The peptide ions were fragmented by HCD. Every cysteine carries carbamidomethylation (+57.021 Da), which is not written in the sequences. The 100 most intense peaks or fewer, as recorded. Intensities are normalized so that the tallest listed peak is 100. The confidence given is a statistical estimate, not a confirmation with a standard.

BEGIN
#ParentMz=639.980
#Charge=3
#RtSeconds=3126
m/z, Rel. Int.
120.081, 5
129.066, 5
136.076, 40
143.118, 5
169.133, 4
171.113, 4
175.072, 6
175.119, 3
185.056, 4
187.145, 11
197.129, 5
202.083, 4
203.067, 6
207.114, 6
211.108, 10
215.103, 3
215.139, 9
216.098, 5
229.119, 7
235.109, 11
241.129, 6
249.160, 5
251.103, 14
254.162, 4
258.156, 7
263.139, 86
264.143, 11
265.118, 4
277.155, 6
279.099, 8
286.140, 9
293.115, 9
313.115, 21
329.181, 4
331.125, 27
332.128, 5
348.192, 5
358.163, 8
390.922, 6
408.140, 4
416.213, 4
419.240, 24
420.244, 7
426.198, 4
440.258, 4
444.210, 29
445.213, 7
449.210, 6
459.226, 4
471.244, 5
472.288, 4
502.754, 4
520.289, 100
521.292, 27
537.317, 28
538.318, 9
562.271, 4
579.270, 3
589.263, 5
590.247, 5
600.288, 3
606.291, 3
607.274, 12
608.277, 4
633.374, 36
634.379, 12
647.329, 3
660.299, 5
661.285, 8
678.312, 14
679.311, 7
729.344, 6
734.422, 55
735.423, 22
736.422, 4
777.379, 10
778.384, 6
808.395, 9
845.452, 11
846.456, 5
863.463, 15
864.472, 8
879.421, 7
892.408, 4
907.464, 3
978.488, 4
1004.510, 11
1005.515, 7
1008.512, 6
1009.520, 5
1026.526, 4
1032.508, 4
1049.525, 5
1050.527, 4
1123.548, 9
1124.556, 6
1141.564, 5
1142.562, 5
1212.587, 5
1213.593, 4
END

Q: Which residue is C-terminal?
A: Phenylalanine (F).

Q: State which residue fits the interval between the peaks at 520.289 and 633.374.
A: The spacing comes out at 113.085. That corresponds to leucine or isoleucine (L/I), residue mass 113.084.

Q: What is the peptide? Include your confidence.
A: DSQLYAVDYETLTRPF (firm)

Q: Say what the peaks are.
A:
m/z 520.289: y(4)
m/z 263.139: y(2)
m/z 734.422: y(6)
m/z 136.076: Imm-Y
m/z 633.374: y(5)
m/z 444.210: b(4)
m/z 521.292: y(4) iso1
m/z 331.125: b(3)
m/z 419.240: y(3)
m/z 735.423: y(6) iso1
m/z 313.115: b(3)-H2O
m/z 863.463: y(7)
m/z 251.103: internal DY-CO
m/z 678.312: b(6)
m/z 607.274: b(5)
m/z 634.379: y(5) iso1
m/z 235.109: internal YA
m/z 187.145: internal TL-CO
m/z 264.143: y(2) iso1
m/z 845.452: y(7)-H2O
m/z 777.379: b(7)
m/z 215.139: internal TL
m/z 1123.548: y(9)-H2O
m/z 293.115: internal YE
m/z 286.140: internal AVD
m/z 279.099: internal DY
m/z 661.285: b(6)-NH3
m/z 864.472: y(7) iso1
m/z 258.156: internal TR
m/z 445.213: b(4) iso1
m/z 679.311: b(6) iso1
m/z 420.244: y(3) iso1
m/z 778.384: b(7) iso1
m/z 207.114: internal YA-CO
m/z 1008.512: y(8)-H2O
m/z 203.067: b(2)
m/z 1124.556: y(9)-H2O iso1
m/z 175.072: a(2)
m/z 277.155: internal LY
m/z 846.456: y(7)-H2O iso1
m/z 590.247: b(5)-NH3
m/z 143.118: internal AV-CO
m/z 1141.564: y(9)
m/z 197.129: internal TL-H2O
m/z 660.299: b(6)-H2O
m/z 216.098: internal SQ
m/z 120.081: Imm-F
m/z 332.128: b(3) iso1
m/z 589.263: b(5)-H2O
m/z 1142.562: y(9) iso1
m/z 348.192: internal LYA
m/z 1009.520: y(8)-H2O iso1
m/z 249.160: internal LY-CO
m/z 408.140: internal DYE
m/z 426.198: b(4)-H2O
m/z 185.056: b(2)-H2O
m/z 892.408: b(8)
m/z 1026.526: y(8)
m/z 608.277: b(5) iso1
m/z 562.271: y(9)-H2O++
m/z 472.288: internal TLTR
m/z 265.118: internal YE-CO
m/z 254.162: internal RP
m/z 416.213: a(4)
m/z 736.422: y(6) iso2
m/z 329.181: internal SQL
m/z 171.113: internal AV
m/z 215.103: internal VD
m/z 647.329: y(11)-H2O++

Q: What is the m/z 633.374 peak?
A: For m/z 633.374, the assignment is y(5): the last 5 residues (LTRPF), charge 1+.

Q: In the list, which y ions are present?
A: y2, y3, y4, y5, y6, y7, y8 and y9.

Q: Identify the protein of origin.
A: Small ribosomal subunit protein mS34 (MRPS34, P82930), residues 30 to 45.